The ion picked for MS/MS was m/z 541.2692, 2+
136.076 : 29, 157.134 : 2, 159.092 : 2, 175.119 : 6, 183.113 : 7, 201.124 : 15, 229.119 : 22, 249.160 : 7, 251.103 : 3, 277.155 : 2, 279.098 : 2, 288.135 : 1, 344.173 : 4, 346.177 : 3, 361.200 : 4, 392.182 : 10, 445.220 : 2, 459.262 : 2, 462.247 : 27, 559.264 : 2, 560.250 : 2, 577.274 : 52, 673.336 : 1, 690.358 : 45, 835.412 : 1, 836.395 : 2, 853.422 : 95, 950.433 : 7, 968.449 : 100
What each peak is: y1 at 175.119, y2 at 361.200, y3 at 462.247, y4 at 577.274, y5 at 690.358, y6 at 853.422, y7 at 968.449, b2 at 229.119, b3 at 392.182, y2-NH3 at 344.173, y3-NH3 at 445.220, y4-H2O at 559.264, y4-NH3 at 560.250, y5-NH3 at 673.336, y6-H2O at 835.412, y6-NH3 at 836.395, y7-H2O at 950.433, a2 at 201.124, internal-YL-CO at 249.160, internal-DY-CO at 251.103, internal-YL at 277.155, internal-DY at 279.098, internal-TW at 288.135, imm. Y at 136.076, imm. W at 159.092
What it could be:
  IDYLDTWR (confidence 0.99)
Modified residues: none; Chemical formula: C50H72N12O15; Calculated mass: 1080.5240 Da; Precursor mass error: -0.2 ppm; Bonds covered: 7 of 7

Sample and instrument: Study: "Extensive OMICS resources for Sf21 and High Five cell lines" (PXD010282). The study covers Spodoptera frugiperda and Trichoplusia ni. Sample conditions: strain: High Five; material: cells; extract: tryptic peptides, high pH reversed-phase prefractionated; method: MaxQuant Andromeda peak list, HCD FTMS. Proteolysis was carried out with trypsin. Fragment peaks have been charge-reduced to 1+ wherever their charge could be determined.